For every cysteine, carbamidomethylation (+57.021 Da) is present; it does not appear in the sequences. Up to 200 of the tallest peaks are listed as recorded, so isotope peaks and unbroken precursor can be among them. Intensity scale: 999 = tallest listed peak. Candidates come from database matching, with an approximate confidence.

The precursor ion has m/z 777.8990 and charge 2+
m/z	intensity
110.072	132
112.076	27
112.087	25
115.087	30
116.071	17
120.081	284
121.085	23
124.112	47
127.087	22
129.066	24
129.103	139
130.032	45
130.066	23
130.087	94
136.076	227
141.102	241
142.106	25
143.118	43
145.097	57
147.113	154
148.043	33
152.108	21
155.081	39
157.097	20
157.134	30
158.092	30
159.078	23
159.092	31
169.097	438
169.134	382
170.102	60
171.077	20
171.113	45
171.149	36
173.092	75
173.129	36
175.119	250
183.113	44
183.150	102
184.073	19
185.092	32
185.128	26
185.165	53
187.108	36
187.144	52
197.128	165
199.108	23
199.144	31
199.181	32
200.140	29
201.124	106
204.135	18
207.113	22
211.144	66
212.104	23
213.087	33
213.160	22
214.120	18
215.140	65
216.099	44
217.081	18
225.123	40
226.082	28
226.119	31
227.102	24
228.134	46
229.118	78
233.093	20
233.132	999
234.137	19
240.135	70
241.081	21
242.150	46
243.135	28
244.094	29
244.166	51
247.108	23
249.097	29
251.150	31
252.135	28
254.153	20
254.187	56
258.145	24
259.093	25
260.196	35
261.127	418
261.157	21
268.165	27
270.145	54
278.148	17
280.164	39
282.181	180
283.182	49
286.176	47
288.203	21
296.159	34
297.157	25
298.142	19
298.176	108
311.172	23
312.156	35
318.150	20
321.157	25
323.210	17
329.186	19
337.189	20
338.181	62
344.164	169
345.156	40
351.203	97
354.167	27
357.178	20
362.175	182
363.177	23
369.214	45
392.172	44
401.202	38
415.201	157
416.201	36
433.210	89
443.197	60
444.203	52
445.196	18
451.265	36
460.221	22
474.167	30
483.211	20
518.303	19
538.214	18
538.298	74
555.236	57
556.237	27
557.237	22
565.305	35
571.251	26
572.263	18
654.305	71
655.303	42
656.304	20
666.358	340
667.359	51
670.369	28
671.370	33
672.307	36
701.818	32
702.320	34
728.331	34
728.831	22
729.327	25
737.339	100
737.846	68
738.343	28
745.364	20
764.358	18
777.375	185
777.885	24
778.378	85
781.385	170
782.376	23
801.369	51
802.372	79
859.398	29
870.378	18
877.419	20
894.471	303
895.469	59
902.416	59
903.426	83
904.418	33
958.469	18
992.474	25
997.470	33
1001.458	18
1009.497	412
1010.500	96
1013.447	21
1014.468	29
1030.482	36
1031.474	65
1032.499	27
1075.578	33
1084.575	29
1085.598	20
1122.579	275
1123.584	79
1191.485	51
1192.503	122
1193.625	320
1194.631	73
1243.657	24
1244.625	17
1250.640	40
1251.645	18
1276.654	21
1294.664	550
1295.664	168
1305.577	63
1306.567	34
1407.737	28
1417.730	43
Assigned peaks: 112.09 -> imm R-NH3, 136.08 -> imm Y, 145.10 -> internal-TA-CO, 155.08 -> internal-TA-H2O, 157.13 -> internal-AL-CO, 158.09 -> y1-NH3, 173.09 -> internal-TA, 175.12 -> y1, 185.13 -> internal-AL, 187.14 -> internal-IT-CO, 197.13 -> b2-CH4SO, 200.14 -> internal-NL-CO, 201.12 -> internal-LD-CO, 215.14 -> internal-IT, 216.10 -> internal-TN, 217.08 -> internal-DT, 228.13 -> internal-NL, 229.12 -> internal-LD, 233.13 -> a2, 234.14 -> a2 13C, 261.13 -> b2, 268.17 -> internal-ITA-H2O, 286.18 -> internal-ITA, 298.18 -> b3-CH4SO, 321.16 -> y2-NH3, 338.18 -> y2, 344.16 -> b3-H2O, 362.18 -> b3, 363.18 -> b3 13C, 369.21 -> b4-CH4SO, 401.20 -> internal-TALD, 415.20 -> b4-H2O, 416.20 -> b4-H2O 13C, 433.21 -> b4, 445.20 -> internal-DIDT, 451.27 -> y3, 565.31 -> y4, 666.36 -> y5, 667.36 -> y5 13C, 764.36 -> y6-NH3, 781.39 -> y6, 894.47 -> y7, 895.47 -> y7 13C, 992.47 -> y8-NH3, 1009.50 -> y8, 1010.50 -> y8 13C, 1122.58 -> y9, 1123.58 -> y9 13C, 1193.63 -> y10, 1194.63 -> y10 13C, 1276.65 -> y11-H2O, 1294.66 -> y11, 1295.66 -> y11 13C, 1407.74 -> y12
Sequences that fit:
* M[+15.9949]ITALDIDTNLYR (confidence 0.99)
Theoretical neutral mass: 1553.7759 Da | Precursor mass error: +4.8 ppm | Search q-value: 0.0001 | Protein's organism: Caenorhabditis elegans

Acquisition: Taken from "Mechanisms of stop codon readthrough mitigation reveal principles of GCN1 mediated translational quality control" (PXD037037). The study's record names Caenorhabditis elegans and Homo sapiens. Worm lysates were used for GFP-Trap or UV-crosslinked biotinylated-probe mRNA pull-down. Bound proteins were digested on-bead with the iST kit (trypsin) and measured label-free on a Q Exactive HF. Peptides were generated by digestion with trypsin. The mass spectrometer used was Q Exactive HF, with HCD as the fragmentation method.